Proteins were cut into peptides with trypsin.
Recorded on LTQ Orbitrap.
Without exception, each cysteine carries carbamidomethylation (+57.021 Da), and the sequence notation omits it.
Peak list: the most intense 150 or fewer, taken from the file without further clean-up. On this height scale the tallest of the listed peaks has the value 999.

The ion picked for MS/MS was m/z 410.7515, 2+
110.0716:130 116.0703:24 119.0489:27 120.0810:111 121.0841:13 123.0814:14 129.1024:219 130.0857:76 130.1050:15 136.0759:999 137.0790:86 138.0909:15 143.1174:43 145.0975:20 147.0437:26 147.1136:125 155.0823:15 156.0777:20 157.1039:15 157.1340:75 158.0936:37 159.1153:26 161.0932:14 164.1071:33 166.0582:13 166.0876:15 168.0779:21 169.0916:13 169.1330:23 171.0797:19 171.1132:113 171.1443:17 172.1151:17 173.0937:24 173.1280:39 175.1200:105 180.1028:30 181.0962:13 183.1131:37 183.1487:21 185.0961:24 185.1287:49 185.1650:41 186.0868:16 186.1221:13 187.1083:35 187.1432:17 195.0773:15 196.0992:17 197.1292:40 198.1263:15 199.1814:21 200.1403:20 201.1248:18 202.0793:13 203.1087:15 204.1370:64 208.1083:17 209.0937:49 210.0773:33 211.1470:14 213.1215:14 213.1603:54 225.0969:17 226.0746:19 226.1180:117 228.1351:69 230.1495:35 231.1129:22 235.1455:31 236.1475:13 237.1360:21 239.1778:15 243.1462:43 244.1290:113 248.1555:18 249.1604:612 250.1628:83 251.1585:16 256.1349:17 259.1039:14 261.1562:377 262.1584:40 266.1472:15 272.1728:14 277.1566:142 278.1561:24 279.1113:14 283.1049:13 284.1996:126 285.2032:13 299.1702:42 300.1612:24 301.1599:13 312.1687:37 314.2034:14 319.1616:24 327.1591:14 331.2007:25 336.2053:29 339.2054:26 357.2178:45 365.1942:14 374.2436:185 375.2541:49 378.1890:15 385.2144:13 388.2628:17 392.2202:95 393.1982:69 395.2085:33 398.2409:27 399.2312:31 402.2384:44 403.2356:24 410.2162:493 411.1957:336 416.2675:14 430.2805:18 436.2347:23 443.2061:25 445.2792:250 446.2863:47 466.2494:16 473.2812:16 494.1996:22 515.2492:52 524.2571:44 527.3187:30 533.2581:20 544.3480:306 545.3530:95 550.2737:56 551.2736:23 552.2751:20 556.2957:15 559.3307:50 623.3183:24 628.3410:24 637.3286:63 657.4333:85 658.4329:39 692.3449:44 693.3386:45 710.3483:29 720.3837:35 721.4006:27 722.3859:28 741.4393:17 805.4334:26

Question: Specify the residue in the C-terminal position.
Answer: Lysine (K).

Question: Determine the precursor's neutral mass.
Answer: The expression (m/z − 1.00728) × 2 evaluates to 819.488 Da.

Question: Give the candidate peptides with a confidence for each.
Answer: YLVALNK
Estimated probability: 0.99

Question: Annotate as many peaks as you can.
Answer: 129.1024 -> y1-H2O; 130.0857 -> y1-NH3; 130.1050 -> y1-H2O isotope; 136.0759 -> imm. Y; 137.0790 -> imm. Y isotope; 143.1174 -> internal-VA-CO; 147.1136 -> y1; 157.1340 -> internal-AL-CO; 171.1132 -> internal-VA; 172.1151 -> internal-VA isotope; 185.1287 -> internal-AL; 185.1650 -> internal-LV-CO; 200.1403 -> internal-LN-CO; 213.1603 -> internal-LV; 228.1351 -> internal-LN; 243.1462 -> y2-H2O; 244.1290 -> y2-NH3; 249.1604 -> a2; 250.1628 -> a2 isotope; 261.1562 -> y2; 262.1584 -> y2 isotope; 277.1566 -> b2; 284.1996 -> internal-LVA; 285.2032 -> internal-LVA isotope; 357.2178 -> y3-NH3; 374.2436 -> y3; 398.2409 -> internal-VALN; 402.2384 -> precursor-NH3(2+); 445.2792 -> y4; 446.2863 -> y4 isotope; 527.3187 -> y5-NH3; 544.3480 -> y5; 545.3530 -> y5 isotope; 657.4333 -> y6; 658.4329 -> y6 isotope

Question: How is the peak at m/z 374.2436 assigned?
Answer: mz=374.2436; ion=y3; description=the last 3 residues (LNK), charge 1+

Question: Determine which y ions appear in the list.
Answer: y1, y2, y3, y4, y5 and y6.

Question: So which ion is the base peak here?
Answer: The peak at m/z 136.0759 is the ion imm. Y, which here means the immonium ion of tyrosine.

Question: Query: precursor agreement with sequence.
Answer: With a calculated m/z of 410.7500, the error comes to +3.7 ppm.